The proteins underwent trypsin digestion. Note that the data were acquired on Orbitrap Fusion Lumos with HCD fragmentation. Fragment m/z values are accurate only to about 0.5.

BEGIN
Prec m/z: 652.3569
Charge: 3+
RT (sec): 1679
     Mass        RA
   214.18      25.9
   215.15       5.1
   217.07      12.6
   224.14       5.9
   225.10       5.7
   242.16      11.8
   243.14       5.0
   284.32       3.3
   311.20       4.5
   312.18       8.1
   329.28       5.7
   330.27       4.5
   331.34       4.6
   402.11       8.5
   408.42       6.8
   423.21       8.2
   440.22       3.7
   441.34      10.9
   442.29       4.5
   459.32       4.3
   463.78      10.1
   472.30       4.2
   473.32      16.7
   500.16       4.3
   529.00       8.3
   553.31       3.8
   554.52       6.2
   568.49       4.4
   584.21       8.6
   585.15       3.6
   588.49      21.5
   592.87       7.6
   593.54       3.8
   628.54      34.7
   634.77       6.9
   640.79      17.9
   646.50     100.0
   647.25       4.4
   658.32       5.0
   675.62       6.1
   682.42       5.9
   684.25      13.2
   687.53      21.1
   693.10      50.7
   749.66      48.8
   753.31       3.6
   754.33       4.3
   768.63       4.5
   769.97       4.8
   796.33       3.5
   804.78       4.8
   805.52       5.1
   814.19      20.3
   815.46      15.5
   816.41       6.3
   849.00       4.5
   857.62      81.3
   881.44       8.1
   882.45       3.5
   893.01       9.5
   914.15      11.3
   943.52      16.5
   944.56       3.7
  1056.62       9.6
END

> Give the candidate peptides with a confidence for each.
QLSELEAQIQKVDAGAVR
Certainty: very high, 99%

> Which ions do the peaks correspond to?
646.50 (parent-H2O+++); 857.62 (y16++); 693.10 (y13++); 749.66 (y14++); 628.54 (y12++); 214.18 (a2); 687.53 (y7); 814.19 (y15++); 473.32 (y5); 943.52 (y9); 815.46 (y8); 242.16 (b2); 914.15 (y17++); 1056.62 (y10); 402.11 (y4); 529.00 (y10++); 881.44 (b8-H2O); 312.18 (b3-NH3); 592.87 (y11++); 634.77 (b11++); 816.41 (y8 iso1); 224.14 (b2-H2O); 682.42 (b6-H2O); 329.28 (b3); 311.20 (b3-H2O); 754.33 (b7-NH3); 472.30 (y9++); 553.31 (b5-H2O); 944.56 (y9 iso1); 440.22 (b4-H2O)

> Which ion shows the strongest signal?
Ion parent-H2O+++ is the peak at m/z 646.50: the whole peptide after loss of water.